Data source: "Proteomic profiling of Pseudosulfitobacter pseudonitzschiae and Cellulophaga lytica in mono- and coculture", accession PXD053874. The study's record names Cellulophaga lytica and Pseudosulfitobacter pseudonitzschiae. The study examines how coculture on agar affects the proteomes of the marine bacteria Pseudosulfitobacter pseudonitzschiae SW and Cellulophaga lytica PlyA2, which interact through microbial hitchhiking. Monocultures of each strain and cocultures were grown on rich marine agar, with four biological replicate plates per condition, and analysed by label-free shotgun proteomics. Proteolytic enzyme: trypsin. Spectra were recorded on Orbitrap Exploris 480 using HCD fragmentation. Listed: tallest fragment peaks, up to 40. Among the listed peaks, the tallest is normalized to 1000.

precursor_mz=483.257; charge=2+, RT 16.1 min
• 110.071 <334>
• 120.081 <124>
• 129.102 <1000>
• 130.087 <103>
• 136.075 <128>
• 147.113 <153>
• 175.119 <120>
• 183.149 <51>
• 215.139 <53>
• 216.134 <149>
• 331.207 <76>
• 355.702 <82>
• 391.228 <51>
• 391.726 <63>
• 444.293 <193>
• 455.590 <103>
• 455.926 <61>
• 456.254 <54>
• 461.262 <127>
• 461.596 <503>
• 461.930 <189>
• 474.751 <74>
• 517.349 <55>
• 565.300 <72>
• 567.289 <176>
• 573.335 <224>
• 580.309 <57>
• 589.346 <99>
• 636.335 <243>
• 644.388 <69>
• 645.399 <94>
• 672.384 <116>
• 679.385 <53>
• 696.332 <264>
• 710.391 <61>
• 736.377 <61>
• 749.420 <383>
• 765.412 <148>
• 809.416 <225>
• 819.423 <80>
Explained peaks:
| m/z | ion |
|---|---|
| 175.119 | y1 +R |
| 567.289 | y4 +QTY |
| 696.332 | y5 +E |
| 809.416 | y6 +I |
| 129.102 | a2 |
| 474.751 | parent-17^2+ |
| 136.075 | Y immonium |
Top candidate: GVIEQTYR (very strong, 99%)
Chemical formula: C42H68N12O14
Theoretical neutral mass: 964.4978 Da
Organism: Cellulophaga lytica
Likely also present: RVLYGM[Oxidation]HELGVR, charge 3, m/z 482.60; its peaks: y3 331.207, y4 444.293, y5 573.335, b5 589.346, y6 710.391, b6 736.377